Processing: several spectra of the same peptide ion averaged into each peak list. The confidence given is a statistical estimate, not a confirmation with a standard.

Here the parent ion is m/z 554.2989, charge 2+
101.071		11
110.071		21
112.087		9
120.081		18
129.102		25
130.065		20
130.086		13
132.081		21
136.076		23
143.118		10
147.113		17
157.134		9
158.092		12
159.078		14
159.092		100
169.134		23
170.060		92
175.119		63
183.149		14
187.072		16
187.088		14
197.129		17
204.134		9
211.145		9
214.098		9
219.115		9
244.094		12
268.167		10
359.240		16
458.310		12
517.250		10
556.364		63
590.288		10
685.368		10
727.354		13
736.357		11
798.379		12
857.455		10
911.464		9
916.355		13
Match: VPLAHTNEAR - 99%
Molecular formula: C47H78N16O15 | Calculated monoisotopic mass: 1106.5833 Da | Explained intensity: 23% | Backbone bonds with an ion: 5 of 9 | From protein: Fatty acid oxidation complex subunit alpha (fadB, P21177) | Protein's organism: Escherichia coli | Residues whose order the peaks leave open: V1-P2, T6-A9
Labelled peaks:
101.071		11 "unassigned"
110.071		21 "imm H"
112.087		9 "imm R-NH3"
120.081		18 "unassigned"
129.102		25 "unassigned"
130.065		20 "unassigned"
130.086		13 "unassigned"
132.081		21 "unassigned"
136.076		23 "unassigned"
143.118		10 "unassigned"
147.113		17 "unassigned"
157.134		9 "unassigned"
158.092		12 "y1-NH3"
159.078		14 "unassigned"
159.092		100 "unassigned"
169.134		23 "a2"
170.060		92 "unassigned"
175.119		63 "y1"
183.149		14 "unassigned"
187.072		16 "unassigned"
187.088		14 "unassigned"
197.129		17 "b2"
204.134		9 "unassigned"
211.145		9 "unassigned"
214.098		9 "unassigned"
219.115		9 "unassigned"
244.094		12 "unassigned"
268.167		10 "unassigned"
359.240		16 "unassigned"
458.310		12 "unassigned"
517.250		10 "unassigned"
556.364		63 "unassigned"
590.288		10 "y5"
685.368		10 "unassigned"
727.354		13 "y6"
736.357		11 "unassigned"
798.379		12 "y7"
857.455		10 "unassigned"
911.464		9 "y8"
916.355		13 "unassigned"

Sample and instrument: Source species: Escherichia coli. Ion dissociation was performed by HCD.